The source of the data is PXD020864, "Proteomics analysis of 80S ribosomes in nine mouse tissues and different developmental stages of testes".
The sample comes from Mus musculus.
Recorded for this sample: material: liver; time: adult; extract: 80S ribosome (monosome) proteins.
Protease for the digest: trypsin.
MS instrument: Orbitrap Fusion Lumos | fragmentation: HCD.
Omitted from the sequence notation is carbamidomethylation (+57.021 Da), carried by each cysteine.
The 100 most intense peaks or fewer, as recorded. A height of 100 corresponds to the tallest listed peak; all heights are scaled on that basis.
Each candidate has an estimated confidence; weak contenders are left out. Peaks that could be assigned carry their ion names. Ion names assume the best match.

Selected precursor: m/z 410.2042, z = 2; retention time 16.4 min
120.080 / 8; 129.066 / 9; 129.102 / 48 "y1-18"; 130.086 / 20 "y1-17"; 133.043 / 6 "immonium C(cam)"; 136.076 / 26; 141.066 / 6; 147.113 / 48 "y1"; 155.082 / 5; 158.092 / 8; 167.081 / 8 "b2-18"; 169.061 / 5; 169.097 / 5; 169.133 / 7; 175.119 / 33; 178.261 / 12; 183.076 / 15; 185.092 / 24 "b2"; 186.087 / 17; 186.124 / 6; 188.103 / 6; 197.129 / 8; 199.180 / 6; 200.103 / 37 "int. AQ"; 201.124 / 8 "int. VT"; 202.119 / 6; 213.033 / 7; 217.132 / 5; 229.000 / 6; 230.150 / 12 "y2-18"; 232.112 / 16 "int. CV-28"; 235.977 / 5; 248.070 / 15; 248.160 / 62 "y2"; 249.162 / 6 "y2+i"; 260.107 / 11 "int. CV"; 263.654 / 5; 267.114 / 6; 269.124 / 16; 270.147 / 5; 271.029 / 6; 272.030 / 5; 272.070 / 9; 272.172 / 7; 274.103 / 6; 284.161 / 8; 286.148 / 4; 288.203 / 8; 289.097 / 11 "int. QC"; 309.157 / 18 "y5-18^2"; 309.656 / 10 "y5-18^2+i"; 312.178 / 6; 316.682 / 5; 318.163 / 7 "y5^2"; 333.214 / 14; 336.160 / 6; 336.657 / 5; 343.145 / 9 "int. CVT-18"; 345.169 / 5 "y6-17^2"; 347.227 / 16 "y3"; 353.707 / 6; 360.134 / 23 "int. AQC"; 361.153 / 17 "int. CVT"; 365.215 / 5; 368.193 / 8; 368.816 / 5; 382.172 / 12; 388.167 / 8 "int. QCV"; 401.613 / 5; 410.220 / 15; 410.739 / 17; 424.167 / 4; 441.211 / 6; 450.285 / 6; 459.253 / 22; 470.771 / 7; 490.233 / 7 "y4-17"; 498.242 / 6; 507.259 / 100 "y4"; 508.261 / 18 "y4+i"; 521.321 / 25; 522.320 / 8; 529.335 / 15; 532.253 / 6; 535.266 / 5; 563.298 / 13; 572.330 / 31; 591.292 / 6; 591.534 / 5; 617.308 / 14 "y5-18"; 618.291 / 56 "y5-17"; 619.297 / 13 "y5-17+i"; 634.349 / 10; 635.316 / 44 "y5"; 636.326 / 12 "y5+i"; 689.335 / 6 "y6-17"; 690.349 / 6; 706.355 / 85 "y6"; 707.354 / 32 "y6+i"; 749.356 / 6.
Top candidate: [Acetyl]-AAQCVTK
Assignment confidence: very high, 99%
Also possible: none
Chemical formula: C33H58N10O12S | Explained intensity: 57% | Cleavages seen: 6 of 6 | Protein match: Copine-3 (Cpne3, Q8BT60) | Position in protein: 2-8 | Organism: Mus musculus | Neutral mass: 818.394 Da | Residues whose order the peaks leave open: none